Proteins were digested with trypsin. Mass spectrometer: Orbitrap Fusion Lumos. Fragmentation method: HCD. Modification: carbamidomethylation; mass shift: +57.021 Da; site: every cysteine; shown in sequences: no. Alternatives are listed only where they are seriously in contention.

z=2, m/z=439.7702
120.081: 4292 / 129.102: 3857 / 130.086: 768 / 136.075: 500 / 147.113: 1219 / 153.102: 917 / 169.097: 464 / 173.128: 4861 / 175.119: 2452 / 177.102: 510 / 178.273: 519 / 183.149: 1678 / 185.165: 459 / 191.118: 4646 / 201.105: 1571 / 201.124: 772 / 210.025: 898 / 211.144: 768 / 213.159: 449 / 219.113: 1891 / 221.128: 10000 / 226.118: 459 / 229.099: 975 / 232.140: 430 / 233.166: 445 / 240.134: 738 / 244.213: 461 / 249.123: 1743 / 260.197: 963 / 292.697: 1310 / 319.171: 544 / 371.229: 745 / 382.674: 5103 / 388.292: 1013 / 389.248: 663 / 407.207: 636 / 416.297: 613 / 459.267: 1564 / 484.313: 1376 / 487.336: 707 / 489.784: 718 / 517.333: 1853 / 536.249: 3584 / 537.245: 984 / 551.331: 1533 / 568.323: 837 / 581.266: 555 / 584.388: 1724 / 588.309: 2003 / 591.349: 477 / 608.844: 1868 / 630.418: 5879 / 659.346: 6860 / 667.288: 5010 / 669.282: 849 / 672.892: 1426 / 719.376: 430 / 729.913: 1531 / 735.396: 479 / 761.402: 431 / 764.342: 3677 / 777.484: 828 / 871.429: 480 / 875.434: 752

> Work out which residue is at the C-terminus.
Lysine, symbol K.

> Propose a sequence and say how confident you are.
TFLEKLK (0.99)

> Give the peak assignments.
imm(F)	120.081
y1-H2O	129.102
y1-NH3	130.086
y1	147.113
a2	221.128
b2	249.123
y2	260.197
internal LEK	371.229
y3	388.292
y6++	389.248
internal LEKL	484.313
y4	517.333
y5	630.418
y6	777.484